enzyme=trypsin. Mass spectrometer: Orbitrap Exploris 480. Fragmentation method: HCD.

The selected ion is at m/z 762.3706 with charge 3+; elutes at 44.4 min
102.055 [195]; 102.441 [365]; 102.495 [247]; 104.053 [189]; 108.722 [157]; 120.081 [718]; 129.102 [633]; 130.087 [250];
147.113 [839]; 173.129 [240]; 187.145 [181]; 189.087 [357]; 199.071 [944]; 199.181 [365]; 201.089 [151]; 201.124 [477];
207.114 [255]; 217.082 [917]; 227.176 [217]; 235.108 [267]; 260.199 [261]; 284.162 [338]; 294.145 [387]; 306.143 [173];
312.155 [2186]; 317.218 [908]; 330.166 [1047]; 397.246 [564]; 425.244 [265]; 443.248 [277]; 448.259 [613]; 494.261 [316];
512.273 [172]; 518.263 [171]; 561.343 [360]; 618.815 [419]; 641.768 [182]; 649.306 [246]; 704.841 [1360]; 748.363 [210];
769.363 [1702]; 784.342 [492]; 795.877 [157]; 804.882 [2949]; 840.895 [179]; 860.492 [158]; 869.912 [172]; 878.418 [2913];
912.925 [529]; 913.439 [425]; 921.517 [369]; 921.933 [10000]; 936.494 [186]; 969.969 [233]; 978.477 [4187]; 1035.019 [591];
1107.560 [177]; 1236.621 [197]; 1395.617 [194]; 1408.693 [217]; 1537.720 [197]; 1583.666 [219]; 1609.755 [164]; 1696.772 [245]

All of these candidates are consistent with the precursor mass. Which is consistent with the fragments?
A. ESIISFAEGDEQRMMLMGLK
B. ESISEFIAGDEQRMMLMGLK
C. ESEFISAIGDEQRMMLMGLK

Pick A, ESIISFAEGDEQRMMLMGLK. How many b and y ions match? 18 for A, 13 for B and 11 for C.

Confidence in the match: very high, 99%
Labelled peaks:
m/z 102.06: a1
m/z 104.05: imm(M)
m/z 120.08: imm(F)
m/z 129.10: y1-H2O
m/z 130.09: y1-NH3
m/z 147.11: y1
m/z 173.13: internal SI-CO
m/z 189.09: a2
m/z 199.07: b2-H2O
m/z 199.18: internal II-CO
m/z 201.09: internal AE
m/z 201.12: internal SI
m/z 207.11: internal SF-CO
m/z 217.08: b2
m/z 227.18: internal II
m/z 235.11: internal SF
m/z 260.20: y2
m/z 306.14: internal SFA
m/z 312.16: b3-H2O
m/z 317.22: y3
m/z 330.17: b3
m/z 425.24: b4-H2O
m/z 443.25: b4
m/z 448.26: y4
m/z 512.27: b5-H2O
m/z 561.34: y5
m/z 618.82: y10^2
m/z 704.84: y12^2
m/z 769.36: y13^2
m/z 795.88: y14-H2O^2
m/z 804.88: y14^2
m/z 878.42: y15^2
m/z 912.93: y16-H2O^2
m/z 921.93: y16^2
m/z 969.97: y17-NH3^2
m/z 978.48: y17^2
m/z 1035.02: y18^2
m/z 1236.62: y10
m/z 1537.72: y13